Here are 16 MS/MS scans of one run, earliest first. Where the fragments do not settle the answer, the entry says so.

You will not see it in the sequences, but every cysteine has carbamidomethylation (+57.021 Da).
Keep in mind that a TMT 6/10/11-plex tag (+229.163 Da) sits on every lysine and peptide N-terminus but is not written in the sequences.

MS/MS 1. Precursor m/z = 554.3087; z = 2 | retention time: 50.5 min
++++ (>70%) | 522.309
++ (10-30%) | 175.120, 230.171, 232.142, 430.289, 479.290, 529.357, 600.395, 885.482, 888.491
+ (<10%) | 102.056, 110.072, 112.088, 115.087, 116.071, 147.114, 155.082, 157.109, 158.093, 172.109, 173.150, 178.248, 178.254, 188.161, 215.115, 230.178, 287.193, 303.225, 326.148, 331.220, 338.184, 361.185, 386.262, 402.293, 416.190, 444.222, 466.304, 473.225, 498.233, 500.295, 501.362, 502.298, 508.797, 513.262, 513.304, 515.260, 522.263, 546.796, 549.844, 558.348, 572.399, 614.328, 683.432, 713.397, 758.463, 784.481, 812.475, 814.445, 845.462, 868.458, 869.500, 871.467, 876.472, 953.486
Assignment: TVVAM(ox)Q(deam)GR
Confidence: high, 99%
Calculated mass: 1106.5957 Da; Backbone bonds with an ion: 7 of 7
Annotation: [(112.088, "Imm-R-NH3"), (157.109, "y1-H2O"), (158.093, "y1-NH3"), (175.120, "y1"), (215.115, "y2-NH3"), (230.171, "tag ion"), (232.142, "y2"), (303.225, "a1"), (331.220, "b1"), (361.185, "y3"), (402.293, "a2"), (430.289, "b2"), (444.222, "y4-CH4SO"), (501.362, "a3"), (515.260, "y5-CH4SO"), (522.309, "precursor-CH4SO²⁺"), (529.357, "b3"), (572.399, "a4"), (600.395, "b4"), (614.328, "y6-CH4SO"), (683.432, "b5-CH4SO"), (713.397, "y7-CH4SO"), (812.475, "b6-CH4SO"), (869.500, "b7-CH4SO"), (876.472, "b6")]

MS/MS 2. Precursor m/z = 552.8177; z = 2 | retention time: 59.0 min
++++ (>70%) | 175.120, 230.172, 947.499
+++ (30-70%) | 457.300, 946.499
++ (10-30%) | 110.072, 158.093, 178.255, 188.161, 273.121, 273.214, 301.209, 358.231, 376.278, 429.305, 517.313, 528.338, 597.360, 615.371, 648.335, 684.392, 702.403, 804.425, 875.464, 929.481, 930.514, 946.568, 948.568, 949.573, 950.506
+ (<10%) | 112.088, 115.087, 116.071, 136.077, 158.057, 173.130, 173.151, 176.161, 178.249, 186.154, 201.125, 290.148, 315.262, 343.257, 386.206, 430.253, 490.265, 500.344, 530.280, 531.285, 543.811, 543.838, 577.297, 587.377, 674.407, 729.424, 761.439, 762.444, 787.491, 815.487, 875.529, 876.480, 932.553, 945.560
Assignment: AGVASSLDR
Confidence: high, 99%
Calculated mass: 1103.6138 Da; Backbone bonds with an ion: 8 of 8
Annotation: [(112.088, "Imm-R-NH3"), (158.093, "y1-NH3"), (173.130, "internal SL-CO"), (175.120, "y1"), (201.125, "internal SL"), (230.172, "tag ion"), (273.121, "y2-NH3"), (273.214, "a1"), (290.148, "y2"), (301.209, "b1"), (358.231, "b2"), (386.206, "y3-NH3"), (429.305, "a3"), (457.300, "b3"), (490.265, "y4"), (500.344, "a4"), (528.338, "b4"), (543.811, "precursor-H2O²⁺"), (577.297, "y5"), (587.377, "a5"), (597.360, "b5-H2O"), (615.371, "b5"), (648.335, "y6"), (674.407, "a6"), (684.392, "b6-H2O"), (702.403, "b6"), (787.491, "a7"), (804.425, "y8"), (815.487, "b7"), (930.514, "b8")]

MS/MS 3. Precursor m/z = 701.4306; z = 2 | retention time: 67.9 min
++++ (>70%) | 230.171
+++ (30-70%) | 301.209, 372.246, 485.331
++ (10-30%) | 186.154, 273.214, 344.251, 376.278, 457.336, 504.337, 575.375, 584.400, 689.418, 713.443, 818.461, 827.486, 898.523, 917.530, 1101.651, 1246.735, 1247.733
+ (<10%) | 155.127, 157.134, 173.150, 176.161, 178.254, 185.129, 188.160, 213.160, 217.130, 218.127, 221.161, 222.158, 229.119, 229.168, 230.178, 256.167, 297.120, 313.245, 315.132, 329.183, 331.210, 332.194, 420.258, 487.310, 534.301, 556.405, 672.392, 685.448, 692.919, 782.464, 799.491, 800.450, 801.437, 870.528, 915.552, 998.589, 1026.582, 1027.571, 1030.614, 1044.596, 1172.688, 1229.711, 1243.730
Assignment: AALVENAQK
Confidence: high, 99%
Calculated mass: 1400.8393 Da; Backbone bonds with an ion: 8 of 8
Annotation: [(157.134, "internal AL-CO"), (185.129, "internal AL"), (213.160, "internal LV"), (229.119, "internal VE"), (230.171, "tag ion"), (273.214, "a1"), (297.120, "internal ENA-H2O"), (301.209, "b1"), (315.132, "internal ENA"), (344.251, "a2"), (372.246, "b2"), (376.278, "y1"), (457.336, "a3"), (485.331, "b3"), (487.310, "y2-NH3"), (504.337, "y2"), (556.405, "a4"), (575.375, "y3"), (584.400, "b4"), (672.392, "y4-NH3"), (685.448, "a5"), (689.418, "y4"), (692.919, "precursor-NH3²⁺"), (713.443, "b5"), (799.491, "a6"), (800.450, "y5-H2O"), (801.437, "y5-NH3"), (818.461, "y5"), (827.486, "b6"), (870.528, "a7"), (898.523, "b7"), (917.530, "y6"), (998.589, "a8"), (1026.582, "b8"), (1030.614, "y7"), (1101.651, "y8")]

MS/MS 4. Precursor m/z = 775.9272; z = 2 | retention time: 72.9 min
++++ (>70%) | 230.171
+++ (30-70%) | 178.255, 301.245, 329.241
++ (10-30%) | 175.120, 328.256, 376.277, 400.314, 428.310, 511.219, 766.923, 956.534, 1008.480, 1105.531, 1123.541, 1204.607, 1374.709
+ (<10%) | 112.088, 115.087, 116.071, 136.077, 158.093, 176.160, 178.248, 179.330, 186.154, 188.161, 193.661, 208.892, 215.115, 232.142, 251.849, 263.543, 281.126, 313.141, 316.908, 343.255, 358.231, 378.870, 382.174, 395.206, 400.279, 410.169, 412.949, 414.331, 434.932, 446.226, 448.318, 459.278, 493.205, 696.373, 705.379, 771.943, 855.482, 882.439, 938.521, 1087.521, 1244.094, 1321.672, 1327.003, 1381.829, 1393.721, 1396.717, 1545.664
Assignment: VVP(ox)QGETISYGR
Confidence: medium, 70%
Annotation: [(112.088, "Imm-R-NH3"), (136.077, "Imm-Y"), (158.093, "y1-NH3"), (175.120, "y1"), (215.115, "y2-NH3"), (230.171, "tag ion"), (232.142, "y2"), (301.245, "a1"), (329.241, "b1"), (395.206, "y3"), (400.314, "a2"), (428.310, "b2"), (696.373, "y6"), (766.923, "precursor-H2O²⁺"), (855.482, "b6"), (882.439, "y8"), (938.521, "b7-H2O"), (956.534, "b7"), (1105.531, "y10-H2O"), (1123.541, "y10"), (1204.607, "y11-H2O")]

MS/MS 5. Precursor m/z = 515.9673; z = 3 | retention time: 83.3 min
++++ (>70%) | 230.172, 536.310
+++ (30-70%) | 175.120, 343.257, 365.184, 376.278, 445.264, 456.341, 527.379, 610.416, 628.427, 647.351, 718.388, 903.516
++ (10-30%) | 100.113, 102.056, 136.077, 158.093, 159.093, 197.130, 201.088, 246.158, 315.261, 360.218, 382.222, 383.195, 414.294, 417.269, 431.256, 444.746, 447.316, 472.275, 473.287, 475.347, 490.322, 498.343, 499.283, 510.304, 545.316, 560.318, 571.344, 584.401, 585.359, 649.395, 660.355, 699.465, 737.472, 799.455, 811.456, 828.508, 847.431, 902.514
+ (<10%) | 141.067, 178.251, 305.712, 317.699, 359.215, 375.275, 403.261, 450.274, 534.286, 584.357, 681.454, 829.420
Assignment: LIATAEASSNLAR
Confidence: high, 99%
Calculated mass: 1544.8725 Da; Backbone bonds with an ion: 11 of 12
Annotation: [(102.056, "Imm-E"), (158.093, "y1-NH3"), (175.120, "y1"), (230.172, "tag ion"), (246.158, "y2"), (315.261, "a1"), (343.257, "b1"), (456.341, "b2"), (473.287, "y4"), (527.379, "b3"), (560.318, "y5"), (610.416, "b4-H2O"), (628.427, "b4"), (647.351, "y6"), (681.454, "b5-H2O"), (699.465, "b5"), (718.388, "y7"), (828.508, "b6"), (829.420, "y8-H2O"), (847.431, "y8")]

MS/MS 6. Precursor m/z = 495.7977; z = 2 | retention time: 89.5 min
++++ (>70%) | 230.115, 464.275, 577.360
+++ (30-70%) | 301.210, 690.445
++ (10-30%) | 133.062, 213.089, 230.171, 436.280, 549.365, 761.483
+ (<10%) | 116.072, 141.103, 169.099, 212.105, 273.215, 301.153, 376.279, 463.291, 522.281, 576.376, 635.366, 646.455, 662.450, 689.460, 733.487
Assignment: AYILAPN
Confidence: high, 99%
Calculated mass: 989.5749 Da; Backbone bonds with an ion: 6 of 6
Annotation: [(133.062, "y1"), (141.103, "internal AP-CO"), (169.099, "internal AP"), (212.105, "y2-H2O"), (213.089, "y2-NH3"), (230.115, "y2"), (230.171, "tag ion"), (273.215, "a1"), (301.153, "y3"), (301.210, "b1"), (436.280, "a2"), (464.275, "b2"), (549.365, "a3"), (577.360, "b3"), (662.450, "a4"), (690.445, "b4"), (733.487, "a5"), (761.483, "b5")]

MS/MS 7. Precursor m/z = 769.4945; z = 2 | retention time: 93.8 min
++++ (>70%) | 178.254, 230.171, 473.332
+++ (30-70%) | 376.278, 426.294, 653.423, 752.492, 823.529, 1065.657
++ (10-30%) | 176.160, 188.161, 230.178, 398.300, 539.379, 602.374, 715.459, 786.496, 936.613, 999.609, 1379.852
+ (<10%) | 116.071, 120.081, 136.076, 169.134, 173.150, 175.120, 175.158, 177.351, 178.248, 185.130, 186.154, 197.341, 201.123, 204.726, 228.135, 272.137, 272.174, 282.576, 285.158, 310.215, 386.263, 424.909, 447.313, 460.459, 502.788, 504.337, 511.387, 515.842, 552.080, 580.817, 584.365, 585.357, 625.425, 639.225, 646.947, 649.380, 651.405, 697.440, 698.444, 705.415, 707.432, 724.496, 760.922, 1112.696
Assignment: PVINVAIEPK
Confidence: high, 99%
Calculated mass: 1536.9645 Da; Backbone bonds with an ion: 8 of 9
Annotation: [(185.130, "internal AI"), (228.135, "internal IN"), (230.171, "tag ion"), (285.158, "internal NVA"), (376.278, "y1"), (398.300, "a2"), (426.294, "b2"), (473.332, "y2"), (511.387, "a3"), (539.379, "b3"), (584.365, "y3-H2O"), (602.374, "y3"), (625.425, "a4"), (653.423, "b4"), (715.459, "y4"), (724.496, "a5"), (752.492, "b5"), (786.496, "y5"), (823.529, "b6"), (936.613, "b7"), (999.609, "y7"), (1065.657, "b8"), (1112.696, "y8")]

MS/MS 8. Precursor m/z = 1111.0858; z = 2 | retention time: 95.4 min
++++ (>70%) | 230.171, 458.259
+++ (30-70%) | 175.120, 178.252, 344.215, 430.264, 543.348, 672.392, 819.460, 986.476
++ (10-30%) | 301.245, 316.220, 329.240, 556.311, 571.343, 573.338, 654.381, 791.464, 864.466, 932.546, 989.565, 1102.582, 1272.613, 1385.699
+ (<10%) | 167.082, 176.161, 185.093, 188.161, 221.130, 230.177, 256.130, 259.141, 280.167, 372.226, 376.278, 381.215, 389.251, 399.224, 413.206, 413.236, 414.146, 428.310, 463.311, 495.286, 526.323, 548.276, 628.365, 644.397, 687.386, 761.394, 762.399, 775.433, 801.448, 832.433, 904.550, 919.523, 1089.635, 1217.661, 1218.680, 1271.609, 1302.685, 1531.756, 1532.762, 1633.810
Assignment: NNITFIGVEP(ox)ASCPSLTR
Confidence: medium, 70%
Annotation: [(175.120, "y1"), (185.093, "internal P(ox)A"), (230.171, "tag ion"), (259.141, "y2-NH3"), (316.220, "a1"), (344.215, "b1"), (372.226, "y3-NH3"), (389.251, "y3"), (399.224, "internal IGVE"), (413.206, "internal VEP(ox)A"), (430.264, "a2"), (458.259, "b2"), (543.348, "a3"), (556.311, "y5-NH3"), (571.343, "b3"), (573.338, "y5"), (644.397, "a4"), (654.381, "b4-H2O"), (672.392, "b4"), (791.464, "a5"), (801.448, "b5-H2O"), (819.460, "b5"), (904.550, "a6"), (932.546, "b6"), (986.476, "y9-H2O"), (989.565, "b7"), (1271.609, "y12-H2O"), (1531.756, "y14-H2O"), (1532.762, "y14-NH3"), (1633.810, "y15-NH3")]

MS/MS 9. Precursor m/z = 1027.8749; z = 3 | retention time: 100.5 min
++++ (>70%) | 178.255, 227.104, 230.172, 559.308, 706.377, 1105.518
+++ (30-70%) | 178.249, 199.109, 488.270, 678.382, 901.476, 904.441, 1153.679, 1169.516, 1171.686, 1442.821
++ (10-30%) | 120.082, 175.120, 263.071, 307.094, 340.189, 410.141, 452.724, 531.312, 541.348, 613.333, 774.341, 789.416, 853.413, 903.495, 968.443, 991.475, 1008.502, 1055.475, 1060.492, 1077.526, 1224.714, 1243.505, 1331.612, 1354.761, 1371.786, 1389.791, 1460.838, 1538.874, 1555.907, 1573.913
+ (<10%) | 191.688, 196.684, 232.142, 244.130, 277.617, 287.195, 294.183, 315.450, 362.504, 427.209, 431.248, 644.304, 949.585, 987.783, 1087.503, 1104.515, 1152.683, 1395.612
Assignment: GGSGAFM(ox)DSNPEIIAFAP(ox)CKPVLGR
Confidence: medium, 70%
Annotation: [(120.082, "Imm-F"), (175.120, "y1"), (230.172, "tag ion"), (232.142, "y2"), (287.195, "b1"), (340.189, "internal PEI"), (410.141, "internal FM(ox)D"), (431.248, "b3"), (488.270, "b4"), (531.312, "a5"), (541.348, "y5"), (559.308, "b5"), (678.382, "a6"), (706.377, "b6"), (789.416, "b7-CH4SO"), (853.413, "b7"), (904.441, "b8-CH4SO"), (968.443, "b8"), (991.475, "b9-CH4SO"), (1055.475, "b9"), (1105.518, "b10-CH4SO"), (1169.516, "b10"), (1171.686, "y8"), (1331.612, "b12-CH4SO"), (1389.791, "y10"), (1395.612, "b12"), (1460.838, "y11"), (1573.913, "y12")]

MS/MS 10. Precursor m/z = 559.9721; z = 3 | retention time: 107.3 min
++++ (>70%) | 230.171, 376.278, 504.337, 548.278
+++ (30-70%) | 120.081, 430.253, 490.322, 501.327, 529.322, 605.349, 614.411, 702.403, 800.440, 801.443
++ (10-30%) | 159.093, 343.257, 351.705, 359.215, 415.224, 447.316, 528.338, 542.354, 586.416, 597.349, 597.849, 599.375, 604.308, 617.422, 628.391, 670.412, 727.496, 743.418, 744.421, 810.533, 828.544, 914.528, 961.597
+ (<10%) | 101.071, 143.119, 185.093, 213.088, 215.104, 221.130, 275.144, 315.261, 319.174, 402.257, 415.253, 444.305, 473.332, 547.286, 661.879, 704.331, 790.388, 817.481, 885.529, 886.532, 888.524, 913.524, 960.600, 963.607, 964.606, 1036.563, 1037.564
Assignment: NALAAFAWGVESGR
Confidence: fairly high, 95%
Calculated mass: 1676.8837 Da; Backbone bonds with an ion: 9 of 13
Annotation: [(120.081, "Imm-F"), (159.093, "Imm-W"), (230.171, "tag ion"), (319.174, "y3"), (415.253, "b2"), (528.338, "b3"), (547.286, "y5"), (599.375, "b4"), (604.308, "y6"), (670.412, "b5"), (790.388, "y7"), (817.481, "b6"), (888.524, "b7")]

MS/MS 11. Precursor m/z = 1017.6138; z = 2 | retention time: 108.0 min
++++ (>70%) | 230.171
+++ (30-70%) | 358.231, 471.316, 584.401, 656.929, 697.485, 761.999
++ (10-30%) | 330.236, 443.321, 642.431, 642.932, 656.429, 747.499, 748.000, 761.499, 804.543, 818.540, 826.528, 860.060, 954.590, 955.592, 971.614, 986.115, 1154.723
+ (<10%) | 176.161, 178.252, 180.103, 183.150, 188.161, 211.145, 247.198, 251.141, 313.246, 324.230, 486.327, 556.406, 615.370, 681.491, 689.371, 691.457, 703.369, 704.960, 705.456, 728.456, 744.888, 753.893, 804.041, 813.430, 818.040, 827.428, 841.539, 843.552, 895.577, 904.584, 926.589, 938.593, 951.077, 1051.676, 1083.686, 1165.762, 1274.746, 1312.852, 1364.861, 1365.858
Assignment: QLLIEQKPLLM(ox)AY
Confidence: high, 99%
Calculated mass: 2033.2001 Da; Backbone bonds with an ion: 10 of 12
Annotation: [(230.171, "tag ion"), (324.230, "internal PLL"), (330.236, "a1"), (358.231, "b1"), (443.321, "a2"), (471.316, "b2"), (556.406, "a3"), (584.401, "b3"), (615.370, "internal EQK"), (656.429, "b7²⁺"), (656.929, "b7²⁺ M+1"), (681.491, "internal KPLL"), (697.485, "b4"), (704.960, "b8²⁺"), (728.456, "internal IEQK"), (761.499, "b9²⁺"), (818.040, "b10²⁺"), (826.528, "b5"), (926.589, "a6"), (954.590, "b6"), (955.592, "b6 M+1")]

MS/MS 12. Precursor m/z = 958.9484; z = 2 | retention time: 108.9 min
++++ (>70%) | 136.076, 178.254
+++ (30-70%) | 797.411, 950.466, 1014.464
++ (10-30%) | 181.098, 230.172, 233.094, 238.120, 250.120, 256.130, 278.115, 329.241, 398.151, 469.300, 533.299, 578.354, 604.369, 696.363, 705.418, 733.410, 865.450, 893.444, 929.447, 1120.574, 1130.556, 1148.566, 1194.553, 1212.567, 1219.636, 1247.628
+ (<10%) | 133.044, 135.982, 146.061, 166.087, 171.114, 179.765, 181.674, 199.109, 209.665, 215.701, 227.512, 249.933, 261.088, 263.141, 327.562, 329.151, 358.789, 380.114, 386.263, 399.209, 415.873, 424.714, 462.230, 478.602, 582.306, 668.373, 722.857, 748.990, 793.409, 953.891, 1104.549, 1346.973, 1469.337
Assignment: VGM(ox)YTCGPTVYNYF
Confidence: high, 99%
Calculated mass: 1915.8687 Da; Backbone bonds with an ion: 9 of 13
Annotation: [(133.044, "Imm-C(cam)"), (136.076, "Imm-Y"), (166.087, "y1"), (230.172, "tag ion"), (238.120, "internal GPT-H2O"), (256.130, "internal GPT"), (329.151, "y2"), (329.241, "b1"), (386.263, "b2"), (469.300, "b3-CH4SO"), (533.299, "b3"), (696.363, "b4"), (733.410, "b5-CH4SO"), (797.411, "b5"), (893.444, "b6-CH4SO"), (950.466, "b7-CH4SO"), (1014.464, "b7"), (1148.566, "b9-CH4SO"), (1194.553, "b9-H2O"), (1212.567, "b9"), (1247.628, "b10-CH4SO")]

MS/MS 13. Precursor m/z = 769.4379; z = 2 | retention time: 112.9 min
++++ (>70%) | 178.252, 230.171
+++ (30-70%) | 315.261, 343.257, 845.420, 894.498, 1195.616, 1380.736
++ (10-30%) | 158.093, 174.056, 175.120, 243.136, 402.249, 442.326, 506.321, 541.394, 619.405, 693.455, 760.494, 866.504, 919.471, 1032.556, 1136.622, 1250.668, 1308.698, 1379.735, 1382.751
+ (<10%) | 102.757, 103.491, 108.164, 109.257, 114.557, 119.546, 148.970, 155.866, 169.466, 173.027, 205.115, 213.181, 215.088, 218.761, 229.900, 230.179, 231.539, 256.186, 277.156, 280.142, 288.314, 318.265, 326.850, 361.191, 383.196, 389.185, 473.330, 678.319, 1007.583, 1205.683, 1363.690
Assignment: IYLGW(diox)LENIR
Confidence: fairly high, 90%
Calculated mass: 1536.8503 Da; Backbone bonds with an ion: 8 of 9
Annotation: [(158.093, "y1-NH3"), (175.120, "y1"), (230.171, "tag ion"), (315.261, "a1"), (343.257, "b1"), (389.185, "internal LGW(diox)"), (402.249, "y3"), (506.321, "b2"), (619.405, "b3"), (845.420, "y6-NH3"), (866.504, "a5"), (894.498, "b5"), (919.471, "y7"), (1007.583, "b6"), (1032.556, "y8"), (1136.622, "b7"), (1195.616, "y9"), (1250.668, "b8")]

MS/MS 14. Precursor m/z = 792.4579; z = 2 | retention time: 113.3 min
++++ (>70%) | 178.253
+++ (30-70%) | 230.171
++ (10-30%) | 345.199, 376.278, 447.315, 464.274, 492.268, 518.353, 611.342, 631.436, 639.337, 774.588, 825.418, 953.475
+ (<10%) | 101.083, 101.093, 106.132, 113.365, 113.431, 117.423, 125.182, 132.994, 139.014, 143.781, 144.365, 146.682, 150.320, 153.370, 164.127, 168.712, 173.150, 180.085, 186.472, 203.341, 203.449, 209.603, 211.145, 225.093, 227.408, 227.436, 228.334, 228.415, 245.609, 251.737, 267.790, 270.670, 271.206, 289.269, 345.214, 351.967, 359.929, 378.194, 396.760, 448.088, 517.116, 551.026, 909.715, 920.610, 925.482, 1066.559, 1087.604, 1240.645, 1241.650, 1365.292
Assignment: DFFWQIAAK
Confidence: high, 99%
Calculated mass: 1582.8913 Da; Backbone bonds with an ion: 8 of 8
Annotation: [(230.171, "tag ion"), (345.199, "b1"), (376.278, "y1"), (447.315, "y2"), (464.274, "a2"), (492.268, "b2"), (518.353, "y3"), (611.342, "a3"), (631.436, "y4"), (639.337, "b3"), (825.418, "b4"), (925.482, "a5"), (953.475, "b5"), (1066.559, "b6")]

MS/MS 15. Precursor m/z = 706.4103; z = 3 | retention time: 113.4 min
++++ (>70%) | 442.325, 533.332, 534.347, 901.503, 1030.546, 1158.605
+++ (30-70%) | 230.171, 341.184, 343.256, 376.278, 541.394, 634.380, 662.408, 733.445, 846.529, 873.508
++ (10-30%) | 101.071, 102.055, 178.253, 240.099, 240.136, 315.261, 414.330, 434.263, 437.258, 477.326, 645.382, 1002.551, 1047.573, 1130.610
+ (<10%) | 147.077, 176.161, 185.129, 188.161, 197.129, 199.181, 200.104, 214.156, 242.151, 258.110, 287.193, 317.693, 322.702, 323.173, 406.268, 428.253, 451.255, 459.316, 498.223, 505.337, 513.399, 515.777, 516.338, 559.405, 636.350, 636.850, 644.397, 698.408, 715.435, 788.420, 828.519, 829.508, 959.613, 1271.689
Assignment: GFVTN(-nh3)GLEQIIAQGTK
Confidence: medium, 70%
Annotation: [(101.071, "Imm-Q"), (102.055, "Imm-E"), (185.129, "internal IA"), (200.104, "internal AQ"), (214.156, "internal QI-CO"), (230.171, "tag ion"), (240.099, "internal EQ-H2O"), (242.151, "internal QI"), (258.110, "internal EQ"), (287.193, "b1"), (322.702, "y4-H2O²⁺"), (376.278, "y1"), (406.268, "a2"), (434.263, "b2"), (459.316, "y2-H2O"), (477.326, "y2"), (505.337, "a3"), (516.338, "y3-H2O"), (533.332, "b3"), (534.347, "y3"), (634.380, "b4"), (644.397, "y4-H2O"), (645.382, "y4-NH3"), (662.408, "y4"), (715.435, "y5-H2O"), (733.445, "y5"), (788.420, "b6"), (828.519, "y6-H2O"), (829.508, "y6-NH3"), (846.529, "y6"), (873.508, "a7"), (901.503, "b7"), (959.613, "y7"), (1002.551, "a8"), (1030.546, "b8"), (1130.610, "a9"), (1158.605, "b9"), (1271.689, "b10")]

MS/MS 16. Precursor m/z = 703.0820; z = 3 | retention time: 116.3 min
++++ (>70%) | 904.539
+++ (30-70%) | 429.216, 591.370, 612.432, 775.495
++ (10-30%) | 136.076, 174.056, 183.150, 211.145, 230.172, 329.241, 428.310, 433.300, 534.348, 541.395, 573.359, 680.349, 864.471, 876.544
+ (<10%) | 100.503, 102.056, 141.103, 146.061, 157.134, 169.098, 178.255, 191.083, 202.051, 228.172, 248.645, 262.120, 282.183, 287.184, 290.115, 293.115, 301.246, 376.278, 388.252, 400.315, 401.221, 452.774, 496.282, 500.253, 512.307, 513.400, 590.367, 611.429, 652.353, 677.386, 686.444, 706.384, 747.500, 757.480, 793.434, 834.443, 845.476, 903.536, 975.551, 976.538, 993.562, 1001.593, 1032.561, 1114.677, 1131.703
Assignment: VVIAYEPIW(diox)AIGTGK
Confidence: medium, 80%
Annotation: [(102.056, "Imm-E"), (136.076, "Imm-Y"), (183.150, "internal PI-CO"), (211.145, "internal PI"), (230.172, "tag ion"), (262.120, "internal W(diox)A-CO"), (287.184, "y4-H2O²⁺"), (290.115, "internal W(diox)A"), (293.115, "internal YE"), (301.246, "a1"), (329.241, "b1"), (376.278, "y1"), (388.252, "y6²⁺"), (400.315, "a2"), (428.310, "b2"), (429.216, "internal PIW(diox)"), (433.300, "y2"), (500.253, "internal PIW(diox)A"), (513.400, "a3"), (534.348, "y3"), (541.395, "b3"), (573.359, "y4-H2O"), (591.370, "y4"), (612.432, "b4"), (686.444, "y5-H2O"), (747.500, "a5"), (757.480, "b5-H2O"), (775.495, "b5"), (876.544, "a6"), (904.539, "b6"), (975.551, "y7-H2O"), (976.538, "y7-NH3"), (993.562, "y7"), (1001.593, "b7"), (1114.677, "b8")]

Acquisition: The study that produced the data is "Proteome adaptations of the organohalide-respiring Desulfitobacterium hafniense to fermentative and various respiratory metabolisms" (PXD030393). Species: Desulfitobacterium hafniense DCB-2. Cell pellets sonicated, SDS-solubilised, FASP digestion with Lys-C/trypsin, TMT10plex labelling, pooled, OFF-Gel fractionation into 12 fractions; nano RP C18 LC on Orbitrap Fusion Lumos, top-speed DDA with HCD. Sample conditions: strain: DCB-2; material: cells; extract: OFF-Gel peptide fraction; fraction: 07. Digestion: trypsin. Mass spectrometer: Orbitrap Fusion Lumos. Fragmentation method: HCD.